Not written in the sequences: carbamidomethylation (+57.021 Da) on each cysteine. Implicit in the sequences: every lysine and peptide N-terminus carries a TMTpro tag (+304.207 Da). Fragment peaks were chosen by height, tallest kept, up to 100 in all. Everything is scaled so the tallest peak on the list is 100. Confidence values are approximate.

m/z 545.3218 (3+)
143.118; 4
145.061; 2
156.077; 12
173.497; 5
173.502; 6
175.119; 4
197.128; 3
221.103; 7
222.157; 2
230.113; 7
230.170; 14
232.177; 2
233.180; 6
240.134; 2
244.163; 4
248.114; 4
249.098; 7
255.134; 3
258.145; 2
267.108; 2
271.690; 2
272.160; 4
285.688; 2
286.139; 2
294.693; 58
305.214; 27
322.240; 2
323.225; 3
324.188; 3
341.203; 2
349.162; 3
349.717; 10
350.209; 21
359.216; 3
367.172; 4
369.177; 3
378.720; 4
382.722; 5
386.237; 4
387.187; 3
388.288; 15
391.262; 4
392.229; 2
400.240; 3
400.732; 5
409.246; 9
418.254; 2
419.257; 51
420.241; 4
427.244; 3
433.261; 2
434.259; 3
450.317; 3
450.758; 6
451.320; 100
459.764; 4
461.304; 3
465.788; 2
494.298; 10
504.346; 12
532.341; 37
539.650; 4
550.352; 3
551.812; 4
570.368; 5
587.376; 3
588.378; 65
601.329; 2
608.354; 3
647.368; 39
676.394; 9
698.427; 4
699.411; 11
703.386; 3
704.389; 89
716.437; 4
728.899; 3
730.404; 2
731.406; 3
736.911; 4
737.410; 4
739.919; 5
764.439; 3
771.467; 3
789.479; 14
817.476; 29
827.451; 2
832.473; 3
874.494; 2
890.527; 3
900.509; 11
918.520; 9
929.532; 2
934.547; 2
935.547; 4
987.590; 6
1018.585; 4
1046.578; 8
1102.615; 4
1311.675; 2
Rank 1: NLGDRWHK
Certainty: favoured, 70%
Runners-up: none
Measured neutral mass: 1632.944 Da
Fragment ions: 451.320 [y1]; 704.389 [b4]; 588.378 [y2]; 294.693 [y2^2]; 419.257 [b1]; 532.341 [b2]; 817.476 [precursor^2]; 305.214 [cleaved tag]; 504.346 [a2]; 676.394 [a4]; 1046.578 [b6]; 570.368 [y2-H2O]; 1102.615 [y6]; 391.262 [a1]; 551.812 [y6^2]; 608.354 [y7^2]; 465.788 [y4^2]; 286.139 [int. LGD]

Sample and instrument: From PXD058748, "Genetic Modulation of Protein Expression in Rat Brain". The specimen is from Rattus norvegicus. Recorded for this sample: material: whole brain. Digestion of the proteins employed trypsin. Mass spectrometer Orbitrap Fusion, fragmentation HCD.